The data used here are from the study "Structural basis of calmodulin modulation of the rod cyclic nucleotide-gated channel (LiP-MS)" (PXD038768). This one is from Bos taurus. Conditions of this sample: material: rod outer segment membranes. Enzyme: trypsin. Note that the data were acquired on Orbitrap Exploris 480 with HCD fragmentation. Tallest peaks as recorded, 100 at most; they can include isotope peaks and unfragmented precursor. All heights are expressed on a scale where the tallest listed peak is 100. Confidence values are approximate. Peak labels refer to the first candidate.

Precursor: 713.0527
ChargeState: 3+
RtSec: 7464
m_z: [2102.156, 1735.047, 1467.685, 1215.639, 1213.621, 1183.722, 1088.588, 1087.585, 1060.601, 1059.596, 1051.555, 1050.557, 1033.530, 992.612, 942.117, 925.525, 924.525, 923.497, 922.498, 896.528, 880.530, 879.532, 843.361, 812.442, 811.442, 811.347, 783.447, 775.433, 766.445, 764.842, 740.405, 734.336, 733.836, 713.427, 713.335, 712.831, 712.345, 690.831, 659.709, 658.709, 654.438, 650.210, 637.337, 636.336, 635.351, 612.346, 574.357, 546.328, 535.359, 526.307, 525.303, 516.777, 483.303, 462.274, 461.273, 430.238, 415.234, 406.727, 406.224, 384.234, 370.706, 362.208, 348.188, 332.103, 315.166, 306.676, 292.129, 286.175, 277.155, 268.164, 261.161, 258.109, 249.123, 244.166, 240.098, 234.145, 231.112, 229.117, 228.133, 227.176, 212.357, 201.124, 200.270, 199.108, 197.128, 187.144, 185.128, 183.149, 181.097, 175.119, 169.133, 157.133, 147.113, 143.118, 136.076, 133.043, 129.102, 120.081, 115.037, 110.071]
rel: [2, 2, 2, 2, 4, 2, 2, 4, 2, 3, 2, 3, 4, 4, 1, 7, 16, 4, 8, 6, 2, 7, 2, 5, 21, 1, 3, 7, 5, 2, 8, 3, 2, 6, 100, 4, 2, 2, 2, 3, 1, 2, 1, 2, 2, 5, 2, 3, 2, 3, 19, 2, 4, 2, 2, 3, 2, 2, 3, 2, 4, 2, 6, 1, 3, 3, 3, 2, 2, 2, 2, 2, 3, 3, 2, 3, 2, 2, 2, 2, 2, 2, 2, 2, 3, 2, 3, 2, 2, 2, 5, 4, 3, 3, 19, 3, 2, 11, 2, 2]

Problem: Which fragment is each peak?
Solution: 120.081 (imm(F)) | 129.102 (y1-H2O) | 136.076 (imm(Y)) | 147.113 (y1) | 157.133 (internal AL-CO) | 185.128 (internal AL) | 201.124 (internal VE-CO) | 227.176 (internal LL) | 228.133 (internal QV) | 229.117 (internal VE) | 234.145 (y2) | 240.098 (internal EQ-H2O) | 258.109 (internal EQ) | 277.155 (internal LY) | 292.129 (internal YQ) | 306.676 (b5 2+) | 315.166 (internal SNL) | 348.188 (y3) | 370.706 (b6 2+) | 384.234 (b3) | 406.224 (b7 2+) | 406.727 (b7 2+ 13C) | 461.273 (y4) | 483.303 (b4) | 516.777 (y9-H2O 2+) | 574.357 (y5) | 612.346 (b5) | 740.405 (b6) | 775.433 (y7) | 783.447 (a7) | 811.442 (b7) | 812.442 (b7 13C) | 896.528 (a8) | 922.498 (y8) | 923.497 (y8 13C) | 924.525 (b8) | 925.525 (b8 13C) | 1033.530 (y9-NH3) | 1050.557 (y9) | 1051.555 (y9 13C) | 1059.596 (a9) | 1060.601 (a9 13C) | 1087.585 (b9) | 1088.588 (b9 13C) | 1213.621 (y10) | 1215.639 (b10)

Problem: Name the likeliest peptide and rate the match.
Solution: RQVVEQALYQFSNLLNSK (prob. 99%)